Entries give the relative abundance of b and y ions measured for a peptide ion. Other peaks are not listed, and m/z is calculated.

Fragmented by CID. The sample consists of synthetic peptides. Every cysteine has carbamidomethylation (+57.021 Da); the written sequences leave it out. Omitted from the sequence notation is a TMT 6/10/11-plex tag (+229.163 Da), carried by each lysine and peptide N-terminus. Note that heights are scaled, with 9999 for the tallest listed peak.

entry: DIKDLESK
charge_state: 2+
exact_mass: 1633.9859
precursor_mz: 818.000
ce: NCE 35
data:
  - {mz: 345.197, intensity: 400, ion: "b1"}
  - {mz: 376.276, intensity: 700, ion: "y1"}
  - {mz: 458.281, intensity: 300, ion: "b2"}
  - {mz: 463.308, intensity: 1899, ion: "y2"}
  - {mz: 465.787, intensity: 500, ion: "b4++"}
  - {mz: 586.850, intensity: 500, ion: "b6++"}
  - {mz: 589.363, intensity: 500, ion: "y6++"}
  - {mz: 592.350, intensity: 400, ion: "y3"}
  - {mz: 630.366, intensity: 200, ion: "b7++"}
  - {mz: 645.905, intensity: 9999, ion: "y7++"}
  - {mz: 705.434, intensity: 4299, ion: "y4"}
  - {mz: 930.566, intensity: 4399, ion: "b4"}
  - {mz: 1043.650, intensity: 400, ion: "b5"}
  - {mz: 1172.693, intensity: 1700, ion: "b6"}
  - {mz: 1177.719, intensity: 400, ion: "y6"}
  - {mz: 1259.725, intensity: 300, ion: "b7"}
  - {mz: 1290.803, intensity: 400, ion: "y7"}

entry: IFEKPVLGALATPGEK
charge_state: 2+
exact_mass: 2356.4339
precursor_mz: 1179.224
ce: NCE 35
data:
  - {mz: 343.254, intensity: 200, ion: "b1"}
  - {mz: 376.276, intensity: 900, ion: "y1"}
  - {mz: 490.323, intensity: 400, ion: "b2"}
  - {mz: 505.318, intensity: 400, ion: "y2"}
  - {mz: 562.340, intensity: 400, ion: "y3"}
  - {mz: 619.365, intensity: 1000, ion: "b3"}
  - {mz: 659.393, intensity: 9999, ion: "y4"}
  - {mz: 671.929, intensity: 400, ion: "b8++"}
  - {mz: 707.447, intensity: 500, ion: "b9++"}
  - {mz: 760.440, intensity: 2199, ion: "y5"}
  - {mz: 763.989, intensity: 600, ion: "b10++"}
  - {mz: 799.508, intensity: 700, ion: "b11++"}
  - {mz: 831.477, intensity: 1500, ion: "y6"}
  - {mz: 850.032, intensity: 500, ion: "b12++"}
  - {mz: 870.045, intensity: 1899, ion: "y13++"}
  - {mz: 934.567, intensity: 300, ion: "y14++"}
  - {mz: 944.561, intensity: 1100, ion: "y7"}
  - {mz: 976.623, intensity: 5698, ion: "b4"}
  - {mz: 991.590, intensity: 200, ion: "b15++"}
  - {mz: 1008.101, intensity: 2099, ion: "y15++"}
  - {mz: 1015.599, intensity: 700, ion: "y8"}
  - {mz: 1072.620, intensity: 2400, ion: "y9"}
  - {mz: 1073.676, intensity: 1100, ion: "b5"}
  - {mz: 1185.704, intensity: 300, ion: "y10"}
  - {mz: 1284.772, intensity: 300, ion: "y11"}
  - {mz: 1285.828, intensity: 2099, ion: "b7"}
  - {mz: 1342.850, intensity: 800, ion: "b8"}
  - {mz: 1381.825, intensity: 3999, ion: "y12"}
  - {mz: 1413.887, intensity: 1400, ion: "b9"}
  - {mz: 1526.971, intensity: 1700, ion: "b10"}
  - {mz: 1598.008, intensity: 1999, ion: "b11"}
  - {mz: 1699.056, intensity: 3300, ion: "b12"}
  - {mz: 1739.083, intensity: 600, ion: "y13"}
  - {mz: 1868.126, intensity: 200, ion: "y14"}
  - {mz: 1982.173, intensity: 500, ion: "b15"}

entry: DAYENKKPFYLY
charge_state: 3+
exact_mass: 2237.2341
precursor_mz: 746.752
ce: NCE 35
data:
  - {mz: 345.197, intensity: 4444, ion: "b1"}
  - {mz: 416.234, intensity: 1111, ion: "b2"}
  - {mz: 579.298, intensity: 2222, ion: "b3"}
  - {mz: 590.324, intensity: 2222, ion: "b6++"}
  - {mz: 605.297, intensity: 555, ion: "y4"}
  - {mz: 702.350, intensity: 3332, ion: "y5"}
  - {mz: 708.340, intensity: 5552, ion: "b4"}
  - {mz: 708.936, intensity: 3888, ion: "y7++"}
  - {mz: 765.958, intensity: 9999, ion: "y8++"}
  - {mz: 768.953, intensity: 9443, ion: "b7++"}
  - {mz: 822.383, intensity: 2222, ion: "b5"}
  - {mz: 830.479, intensity: 1666, ion: "y9++"}
  - {mz: 891.014, intensity: 2222, ion: "b9++"}
  - {mz: 912.011, intensity: 3888, ion: "y10++"}
  - {mz: 947.529, intensity: 6664, ion: "y11++"}
  - {mz: 972.545, intensity: 3332, ion: "b10++"}
  - {mz: 1029.087, intensity: 1111, ion: "b11++"}
  - {mz: 1059.608, intensity: 2222, ion: "y6"}
  - {mz: 1179.641, intensity: 555, ion: "b6"}

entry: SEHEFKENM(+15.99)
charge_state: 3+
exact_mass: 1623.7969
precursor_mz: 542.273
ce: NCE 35
data:
  - {mz: 166.053, intensity: 1053, ion: "y1"}
  - {mz: 280.096, intensity: 1053, ion: "y2"}
  - {mz: 292.156, intensity: 2370, ion: "b3++"}
  - {mz: 356.677, intensity: 7634, ion: "b4++"}
  - {mz: 409.139, intensity: 527, ion: "y3"}
  - {mz: 430.211, intensity: 2895, ion: "b5++"}
  - {mz: 446.245, intensity: 2370, ion: "b2"}
  - {mz: 457.236, intensity: 1316, ion: "y5++"}
  - {mz: 583.304, intensity: 5000, ion: "b3"}
  - {mz: 590.287, intensity: 263, ion: "y7++"}
  - {mz: 608.840, intensity: 9999, ion: "b6++"}
  - {mz: 673.361, intensity: 5526, ion: "b7++"}
  - {mz: 712.346, intensity: 1579, ion: "b4"}
  - {mz: 730.383, intensity: 5790, ion: "b8++"}
  - {mz: 766.397, intensity: 1579, ion: "y4"}
  - {mz: 859.415, intensity: 527, ion: "b5"}
  - {mz: 913.465, intensity: 1316, ion: "y5"}

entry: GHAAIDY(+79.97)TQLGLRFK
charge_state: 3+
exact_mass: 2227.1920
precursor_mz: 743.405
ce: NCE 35
data:
  - {mz: 248.147, intensity: 100, ion: "b3++"}
  - {mz: 283.666, intensity: 100, ion: "b4++"}
  - {mz: 287.192, intensity: 700, ion: "b1"}
  - {mz: 340.208, intensity: 400, ion: "b5++"}
  - {mz: 376.276, intensity: 900, ion: "y1"}
  - {mz: 396.768, intensity: 1300, ion: "y4++"}
  - {mz: 397.722, intensity: 700, ion: "b6++"}
  - {mz: 424.251, intensity: 1600, ion: "b2"}
  - {mz: 425.279, intensity: 2300, ion: "y5++"}
  - {mz: 481.821, intensity: 900, ion: "y6++"}
  - {mz: 495.288, intensity: 1800, ion: "b3"}
  - {mz: 519.236, intensity: 800, ion: "b7++"}
  - {mz: 523.344, intensity: 2300, ion: "y2"}
  - {mz: 545.850, intensity: 600, ion: "y7++"}
  - {mz: 566.325, intensity: 1899, ion: "b4"}
  - {mz: 569.760, intensity: 400, ion: "b8++"}
  - {mz: 596.374, intensity: 500, ion: "y8++"}
  - {mz: 633.789, intensity: 600, ion: "b9++"}
  - {mz: 679.409, intensity: 1999, ion: "b5"}
  - {mz: 690.332, intensity: 600, ion: "b10++"}
  - {mz: 717.889, intensity: 9999, ion: "y9++"}
  - {mz: 718.842, intensity: 1200, ion: "b11++"}
  - {mz: 775.384, intensity: 1899, ion: "b12++"}
  - {mz: 792.529, intensity: 300, ion: "y4"}
  - {mz: 794.436, intensity: 5000, ion: "b6"}
  - {mz: 831.945, intensity: 1400, ion: "y11++"}
  - {mz: 849.551, intensity: 1000, ion: "y5"}
  - {mz: 853.435, intensity: 1600, ion: "b13++"}
  - {mz: 867.463, intensity: 4199, ion: "y12++"}
  - {mz: 902.982, intensity: 3501, ion: "y13++"}
  - {mz: 926.969, intensity: 400, ion: "b14++"}
  - {mz: 962.635, intensity: 700, ion: "y6"}
  - {mz: 971.511, intensity: 1300, ion: "y14++"}
  - {mz: 1037.465, intensity: 2800, ion: "b7"}
  - {mz: 1090.693, intensity: 200, ion: "y7"}
  - {mz: 1138.513, intensity: 200, ion: "b8"}
  - {mz: 1191.741, intensity: 100, ion: "y8"}
  - {mz: 1266.572, intensity: 300, ion: "b9"}
  - {mz: 1379.656, intensity: 400, ion: "b10"}
  - {mz: 1434.771, intensity: 300, ion: "y9"}
  - {mz: 1436.677, intensity: 200, ion: "b11"}
  - {mz: 1549.761, intensity: 200, ion: "b12"}